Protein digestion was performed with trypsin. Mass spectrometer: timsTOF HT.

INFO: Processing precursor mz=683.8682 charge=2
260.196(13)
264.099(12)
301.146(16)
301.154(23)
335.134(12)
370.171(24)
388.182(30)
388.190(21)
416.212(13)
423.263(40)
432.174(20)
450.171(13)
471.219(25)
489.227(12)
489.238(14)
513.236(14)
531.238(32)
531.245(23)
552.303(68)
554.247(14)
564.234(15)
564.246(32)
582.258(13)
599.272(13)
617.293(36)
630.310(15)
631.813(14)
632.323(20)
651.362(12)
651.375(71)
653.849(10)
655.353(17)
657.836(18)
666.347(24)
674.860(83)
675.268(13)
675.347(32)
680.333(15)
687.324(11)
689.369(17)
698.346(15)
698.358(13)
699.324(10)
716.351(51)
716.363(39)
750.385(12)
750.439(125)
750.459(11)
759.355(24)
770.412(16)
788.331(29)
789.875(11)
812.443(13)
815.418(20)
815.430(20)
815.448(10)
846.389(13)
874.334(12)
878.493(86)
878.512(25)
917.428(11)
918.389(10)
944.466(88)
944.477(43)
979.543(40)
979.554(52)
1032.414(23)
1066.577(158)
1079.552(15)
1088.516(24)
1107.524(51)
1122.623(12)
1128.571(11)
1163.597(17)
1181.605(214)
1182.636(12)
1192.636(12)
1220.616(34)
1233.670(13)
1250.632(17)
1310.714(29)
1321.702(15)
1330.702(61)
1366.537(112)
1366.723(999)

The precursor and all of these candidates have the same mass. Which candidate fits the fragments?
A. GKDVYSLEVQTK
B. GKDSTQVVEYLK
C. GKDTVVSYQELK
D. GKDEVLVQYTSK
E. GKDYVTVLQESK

It is B, GKDSTQVVEYLK.

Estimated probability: 99%
Peaks accounted for:
y2 260.196
b3 301.154
b4-H2O 370.171
b4 388.182
int STQV 416.212
y3 423.263
int DSTQ 432.174
b5-H2O 471.219
b5 489.227
y4 552.303
b6-H2O 599.272
b6 617.293
y5 651.375
y11++ 655.353
p-H2O++ 674.860
p-NH3++ 675.347
b7-H2O 698.346
b7-NH3 699.324
b7 716.363
y6 750.439
b8 815.430
y7 878.493
b9 944.466
y8 979.543
y9 1066.577
b10 1107.524
y10-H2O 1163.597
y10 1181.605
b11 1220.616
p 1366.723